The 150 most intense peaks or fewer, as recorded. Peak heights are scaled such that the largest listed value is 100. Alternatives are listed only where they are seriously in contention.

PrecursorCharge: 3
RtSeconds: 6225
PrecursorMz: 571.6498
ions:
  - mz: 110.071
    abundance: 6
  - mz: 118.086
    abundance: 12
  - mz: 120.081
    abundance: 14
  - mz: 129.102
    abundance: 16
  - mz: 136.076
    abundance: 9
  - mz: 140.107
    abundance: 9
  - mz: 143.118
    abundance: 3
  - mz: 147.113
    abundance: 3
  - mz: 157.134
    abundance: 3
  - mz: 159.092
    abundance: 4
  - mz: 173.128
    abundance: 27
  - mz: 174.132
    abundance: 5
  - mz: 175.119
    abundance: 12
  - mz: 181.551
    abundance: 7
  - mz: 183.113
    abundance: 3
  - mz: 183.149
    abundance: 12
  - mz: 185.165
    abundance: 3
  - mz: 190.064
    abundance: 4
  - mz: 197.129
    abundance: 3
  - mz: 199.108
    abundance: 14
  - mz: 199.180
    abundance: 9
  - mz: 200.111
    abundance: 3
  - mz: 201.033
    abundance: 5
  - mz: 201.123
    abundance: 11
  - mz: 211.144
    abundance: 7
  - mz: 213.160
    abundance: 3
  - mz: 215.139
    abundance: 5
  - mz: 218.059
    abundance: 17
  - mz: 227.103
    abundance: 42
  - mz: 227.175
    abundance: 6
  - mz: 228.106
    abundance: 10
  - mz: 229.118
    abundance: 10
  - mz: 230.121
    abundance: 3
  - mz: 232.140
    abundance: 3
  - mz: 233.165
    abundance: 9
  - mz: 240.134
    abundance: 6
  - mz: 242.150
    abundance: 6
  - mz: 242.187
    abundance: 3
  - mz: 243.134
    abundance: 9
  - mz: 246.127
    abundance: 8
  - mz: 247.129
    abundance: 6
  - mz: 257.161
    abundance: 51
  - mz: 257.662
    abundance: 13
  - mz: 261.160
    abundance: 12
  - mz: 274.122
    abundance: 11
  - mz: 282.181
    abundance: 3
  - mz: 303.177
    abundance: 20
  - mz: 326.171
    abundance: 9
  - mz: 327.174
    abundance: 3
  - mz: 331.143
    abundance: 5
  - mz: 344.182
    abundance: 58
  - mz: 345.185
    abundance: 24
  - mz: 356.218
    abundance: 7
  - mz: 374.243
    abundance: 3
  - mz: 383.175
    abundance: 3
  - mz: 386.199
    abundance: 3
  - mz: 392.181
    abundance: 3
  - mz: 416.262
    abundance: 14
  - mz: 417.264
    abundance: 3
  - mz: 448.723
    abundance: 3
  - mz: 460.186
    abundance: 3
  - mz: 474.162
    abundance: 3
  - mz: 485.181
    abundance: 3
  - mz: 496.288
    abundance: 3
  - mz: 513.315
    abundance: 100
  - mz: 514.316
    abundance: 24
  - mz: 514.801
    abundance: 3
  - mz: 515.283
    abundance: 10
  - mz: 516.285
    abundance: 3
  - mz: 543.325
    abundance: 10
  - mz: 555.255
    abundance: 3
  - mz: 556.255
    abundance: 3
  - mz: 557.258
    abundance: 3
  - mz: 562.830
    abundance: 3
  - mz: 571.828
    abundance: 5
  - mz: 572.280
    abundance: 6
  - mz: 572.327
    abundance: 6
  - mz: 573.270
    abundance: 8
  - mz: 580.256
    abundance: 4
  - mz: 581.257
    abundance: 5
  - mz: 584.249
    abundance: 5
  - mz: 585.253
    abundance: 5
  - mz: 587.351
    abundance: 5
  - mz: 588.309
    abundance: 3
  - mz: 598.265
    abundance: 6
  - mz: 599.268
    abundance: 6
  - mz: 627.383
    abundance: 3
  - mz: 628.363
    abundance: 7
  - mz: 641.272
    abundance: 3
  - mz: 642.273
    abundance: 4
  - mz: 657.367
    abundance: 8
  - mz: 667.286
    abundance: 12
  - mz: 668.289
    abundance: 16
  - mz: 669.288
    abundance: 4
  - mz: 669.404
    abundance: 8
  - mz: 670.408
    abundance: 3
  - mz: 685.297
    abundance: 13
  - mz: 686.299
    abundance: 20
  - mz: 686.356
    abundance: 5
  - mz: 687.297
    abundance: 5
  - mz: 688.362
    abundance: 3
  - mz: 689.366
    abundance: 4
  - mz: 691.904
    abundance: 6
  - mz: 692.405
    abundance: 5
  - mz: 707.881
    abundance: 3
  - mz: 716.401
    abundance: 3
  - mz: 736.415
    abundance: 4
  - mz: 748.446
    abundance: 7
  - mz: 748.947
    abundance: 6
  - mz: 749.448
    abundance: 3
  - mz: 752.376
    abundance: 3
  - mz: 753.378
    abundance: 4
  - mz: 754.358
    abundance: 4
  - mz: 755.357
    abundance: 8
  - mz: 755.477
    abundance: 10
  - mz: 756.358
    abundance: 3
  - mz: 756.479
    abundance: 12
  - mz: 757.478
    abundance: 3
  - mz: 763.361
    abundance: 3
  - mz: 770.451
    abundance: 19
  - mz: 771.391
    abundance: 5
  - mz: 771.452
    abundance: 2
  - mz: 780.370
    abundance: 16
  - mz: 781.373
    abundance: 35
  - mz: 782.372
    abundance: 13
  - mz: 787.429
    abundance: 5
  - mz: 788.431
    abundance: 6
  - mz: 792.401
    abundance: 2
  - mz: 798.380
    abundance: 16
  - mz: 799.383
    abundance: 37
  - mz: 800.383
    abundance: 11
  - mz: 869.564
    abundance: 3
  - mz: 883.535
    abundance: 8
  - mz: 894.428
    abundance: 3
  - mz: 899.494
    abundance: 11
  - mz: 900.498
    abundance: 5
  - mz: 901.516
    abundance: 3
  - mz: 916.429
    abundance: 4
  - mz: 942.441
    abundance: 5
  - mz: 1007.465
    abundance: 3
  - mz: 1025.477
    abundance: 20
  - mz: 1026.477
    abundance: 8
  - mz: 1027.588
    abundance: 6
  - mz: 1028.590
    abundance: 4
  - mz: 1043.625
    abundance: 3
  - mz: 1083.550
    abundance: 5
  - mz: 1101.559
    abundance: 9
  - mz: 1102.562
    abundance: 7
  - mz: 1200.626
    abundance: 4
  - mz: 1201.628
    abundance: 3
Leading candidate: GC[Carbamidomethyl]LELIKETGVPIAGR
Estimated confidence: very strong
Matched intensity: 32%; Bond coverage: 14 of 15; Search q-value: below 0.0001; Protein's organism: Homo sapiens; Neutral mass: 1711.928 Da; Stretches of unproven order: G1-C2
Assignments: y1 at 175.119; a2 at 190.064; b2 at 218.059; y2 at 232.140; internal IAG at 242.150; y5++ at 257.161; y5++ isotope at 257.662; internal PIA at 282.181; y3 at 303.177; b3 at 331.143; internal LEL at 356.218; y4 at 416.262; y4 isotope at 417.264; b4 at 460.186; y5-NH3 at 496.288; y5 at 513.315; y5 isotope at 514.316; b5-H2O at 555.255; b5 at 573.270; y12++ at 627.383; y7 at 669.404; y7 isotope at 670.408; b6 at 686.356; y13++ at 691.904; y13++ isotope at 692.405; y14++ at 748.446; y14++ isotope at 748.947; y14++ 2nd isotope at 749.448; y8 at 770.451; y8 isotope at 771.452; y9 at 899.494; y9 isotope at 900.498; y10 at 1027.588; y10 isotope at 1028.590; b10-H2O at 1083.550; b10 at 1101.559; b10 isotope at 1102.562; b11 at 1200.626; b11 isotope at 1201.628
Probable co-eluting peptide: SLMDHTIPEV (2+), giving y1 at 118.086; b2 at 201.123; y2 at 247.129; y3 at 344.182; b5 at 584.249; b6 at 685.297; b7 at 798.380

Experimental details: Species listed for the study: Escherichia coli and Homo sapiens. Recorded for this sample: strain: A549; material: cells; treatment: 4% formaldehyde fixation; dose: 1 mM labeling reagent; time: 30 min labeling; medium: Ham's F-12K with 10% FBS. The proteins had been digested by trypsin. Data were collected with HCD fragmentation on Orbitrap Eclipse.